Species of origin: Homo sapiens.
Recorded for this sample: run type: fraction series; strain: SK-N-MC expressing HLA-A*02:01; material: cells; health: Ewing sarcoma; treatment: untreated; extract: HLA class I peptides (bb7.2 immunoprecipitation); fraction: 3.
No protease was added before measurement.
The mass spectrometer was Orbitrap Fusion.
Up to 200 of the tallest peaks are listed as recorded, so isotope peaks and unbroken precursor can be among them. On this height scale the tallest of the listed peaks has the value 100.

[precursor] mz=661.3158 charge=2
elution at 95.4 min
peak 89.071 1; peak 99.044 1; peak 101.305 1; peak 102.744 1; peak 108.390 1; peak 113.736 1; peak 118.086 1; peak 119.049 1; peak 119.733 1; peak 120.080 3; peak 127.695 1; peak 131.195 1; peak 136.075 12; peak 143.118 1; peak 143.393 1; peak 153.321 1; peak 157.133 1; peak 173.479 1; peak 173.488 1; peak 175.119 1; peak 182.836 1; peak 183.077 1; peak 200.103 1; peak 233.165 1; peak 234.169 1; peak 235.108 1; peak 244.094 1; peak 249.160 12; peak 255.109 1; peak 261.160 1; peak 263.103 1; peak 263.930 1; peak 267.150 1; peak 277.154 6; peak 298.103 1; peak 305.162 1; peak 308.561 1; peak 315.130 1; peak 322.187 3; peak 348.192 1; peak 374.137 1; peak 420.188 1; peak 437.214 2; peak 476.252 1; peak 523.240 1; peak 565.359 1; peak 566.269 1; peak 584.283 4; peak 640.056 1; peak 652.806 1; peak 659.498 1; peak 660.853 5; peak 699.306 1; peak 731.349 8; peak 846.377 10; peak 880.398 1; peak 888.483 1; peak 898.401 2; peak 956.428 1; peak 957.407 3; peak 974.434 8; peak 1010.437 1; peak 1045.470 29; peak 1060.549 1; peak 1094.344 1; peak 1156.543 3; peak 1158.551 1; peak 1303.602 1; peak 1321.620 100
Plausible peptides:
#1 YLAQDFFDRF (0.99)
Elemental formula: C64H84N14O17 | Theoretical neutral mass: 1320.6139 Da | Precursor error: +2.4 ppm | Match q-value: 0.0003 | From protein: G1/S-specific cyclin-E2 (CCNE2, O96020) | Location: 164-173 | Species: Homo sapiens | Precursor neutral mass: 1320.617 Da
Assigned peaks: 322.187 -> y2; 437.214 -> y3; 584.283 -> y4; 731.349 -> y5; 846.377 -> y6; 974.434 -> y7; 1045.470 -> y8; 523.240 -> y8²⁺; 1158.551 -> y9; 277.154 -> b2; 348.192 -> b3; 476.252 -> b4; 1156.543 -> b9; 305.162 -> y2-NH3; 420.188 -> y3-NH3; 566.269 -> y4-H2O; 956.428 -> y7-H2O; 957.407 -> y7-NH3; 249.160 -> a2; 652.806 -> precursor-NH3²⁺; 1321.620 -> precursor; 200.103 -> int. AQ; 235.108 -> int. DF-CO; 244.094 -> int. QD; 263.103 -> int. DF; 315.130 -> int. AQD; 120.080 -> imm F; 136.075 -> imm Y